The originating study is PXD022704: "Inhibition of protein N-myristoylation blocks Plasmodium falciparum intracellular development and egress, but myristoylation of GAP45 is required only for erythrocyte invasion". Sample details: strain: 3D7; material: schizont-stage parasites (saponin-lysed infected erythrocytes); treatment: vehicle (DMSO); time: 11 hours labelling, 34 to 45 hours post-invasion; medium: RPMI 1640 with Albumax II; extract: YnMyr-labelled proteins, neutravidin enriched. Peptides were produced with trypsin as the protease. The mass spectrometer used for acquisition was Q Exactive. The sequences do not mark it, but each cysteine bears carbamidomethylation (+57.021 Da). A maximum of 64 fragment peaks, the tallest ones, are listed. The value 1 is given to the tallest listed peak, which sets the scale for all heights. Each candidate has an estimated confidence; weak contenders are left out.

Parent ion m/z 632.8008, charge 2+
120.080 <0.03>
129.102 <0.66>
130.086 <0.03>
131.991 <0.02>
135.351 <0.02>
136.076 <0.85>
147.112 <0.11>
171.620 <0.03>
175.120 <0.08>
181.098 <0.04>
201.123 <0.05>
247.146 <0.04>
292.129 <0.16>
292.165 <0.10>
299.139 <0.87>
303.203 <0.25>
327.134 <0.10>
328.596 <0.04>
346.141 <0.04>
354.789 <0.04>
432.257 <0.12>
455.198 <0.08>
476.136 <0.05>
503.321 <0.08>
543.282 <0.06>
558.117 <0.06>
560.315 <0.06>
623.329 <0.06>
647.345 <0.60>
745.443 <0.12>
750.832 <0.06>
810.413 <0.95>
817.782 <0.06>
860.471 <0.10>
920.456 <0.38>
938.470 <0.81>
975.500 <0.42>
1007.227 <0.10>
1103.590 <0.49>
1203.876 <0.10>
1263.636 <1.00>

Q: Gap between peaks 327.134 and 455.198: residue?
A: The residue matching the gap of 128.064 is glutamine (Q), residue mass 128.059.

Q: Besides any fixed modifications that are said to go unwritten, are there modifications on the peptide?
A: No, nothing to report.

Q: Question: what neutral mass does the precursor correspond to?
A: Using (m/z − 1.00728) × 2, the mass is 1263.587 Da.

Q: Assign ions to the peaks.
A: 175.12 = y1, 432.26 = y4, 560.32 = y5, 647.35 = y6, 810.41 = y7, 938.47 = y8, 327.13 = b2, 455.20 = b3, 543.28 = y5-NH3, 920.46 = y8-H2O, 299.14 = a2, 201.12 = int SI, 292.13 = int YQ, 136.08 = imm(Y)

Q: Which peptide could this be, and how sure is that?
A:
1) YYQYSQGSIR, 0.99

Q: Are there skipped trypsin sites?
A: No missed sites.

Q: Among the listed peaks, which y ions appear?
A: y1, y4, y5, y6, y7 and y8.

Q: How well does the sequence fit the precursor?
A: Taking 632.8015 as the calculated m/z, the error equals -1.1 ppm.